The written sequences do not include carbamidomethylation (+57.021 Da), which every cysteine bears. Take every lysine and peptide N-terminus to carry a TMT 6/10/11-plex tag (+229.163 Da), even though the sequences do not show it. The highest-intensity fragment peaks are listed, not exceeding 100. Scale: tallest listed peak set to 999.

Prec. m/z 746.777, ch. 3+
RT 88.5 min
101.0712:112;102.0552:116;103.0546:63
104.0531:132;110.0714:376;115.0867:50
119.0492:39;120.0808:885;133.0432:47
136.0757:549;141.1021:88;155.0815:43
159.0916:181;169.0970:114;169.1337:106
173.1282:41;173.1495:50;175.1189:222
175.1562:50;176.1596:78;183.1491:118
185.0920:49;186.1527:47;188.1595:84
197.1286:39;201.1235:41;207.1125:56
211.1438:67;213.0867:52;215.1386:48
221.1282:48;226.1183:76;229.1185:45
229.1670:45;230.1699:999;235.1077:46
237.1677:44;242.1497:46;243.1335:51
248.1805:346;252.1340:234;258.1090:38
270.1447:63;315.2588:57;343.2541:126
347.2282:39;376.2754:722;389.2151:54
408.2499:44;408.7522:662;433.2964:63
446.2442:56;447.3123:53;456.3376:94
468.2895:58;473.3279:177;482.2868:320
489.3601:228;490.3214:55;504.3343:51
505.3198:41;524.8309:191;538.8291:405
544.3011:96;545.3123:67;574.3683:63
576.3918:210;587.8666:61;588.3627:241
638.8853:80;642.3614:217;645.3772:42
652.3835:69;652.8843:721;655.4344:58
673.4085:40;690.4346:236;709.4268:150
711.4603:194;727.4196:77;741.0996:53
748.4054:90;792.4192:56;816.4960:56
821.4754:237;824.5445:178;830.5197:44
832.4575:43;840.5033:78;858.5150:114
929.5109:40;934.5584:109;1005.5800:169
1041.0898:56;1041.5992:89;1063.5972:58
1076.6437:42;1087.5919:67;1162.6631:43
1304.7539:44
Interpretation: NKDFIVEIMNSLK
Match probability: 0.99
Mods: only the fixed ones; Theoretical neutral mass: 2237.3062 Da; Intensity explained: 50%; Backbone bonds with an ion: 10 of 12; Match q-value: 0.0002
Annotated peaks:
- imm E, 102.0552
- imm M, 104.0531
- imm F, 120.0808
- internal SL-CO, 173.1282
- internal SL, 201.1235
- internal EI-CO, 215.1386
- internal VE, 229.1185
- tag ion, 230.1699
- internal EI, 243.1335
- y1+, 376.2754
- b3++, 408.7522
- b4++, 482.2868
- y2+, 489.3601
- b5++, 538.8291
- y3+, 576.3918
- b6++, 588.3627
- b7++, 652.8843
- y4-NH3+, 673.4085
- y4+, 690.4346
- b8++, 709.4268
- p-NH3+++, 741.0996
- b3+, 816.4960
- y5+, 821.4754
- y6+, 934.5584
- y7+, 1063.5972
- b5+, 1076.6437
- y8+, 1162.6631
- b7+, 1304.7539

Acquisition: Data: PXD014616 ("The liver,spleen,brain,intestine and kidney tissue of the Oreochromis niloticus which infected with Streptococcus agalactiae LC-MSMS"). This sample is of Oreochromis niloticus niloticus origin. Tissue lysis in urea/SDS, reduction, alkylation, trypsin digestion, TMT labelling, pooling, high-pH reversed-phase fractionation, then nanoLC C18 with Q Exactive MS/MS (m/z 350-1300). The sample: fraction: 10. Digestion enzyme: trypsin. Instrument: Q Exactive (fragmentation by HCD).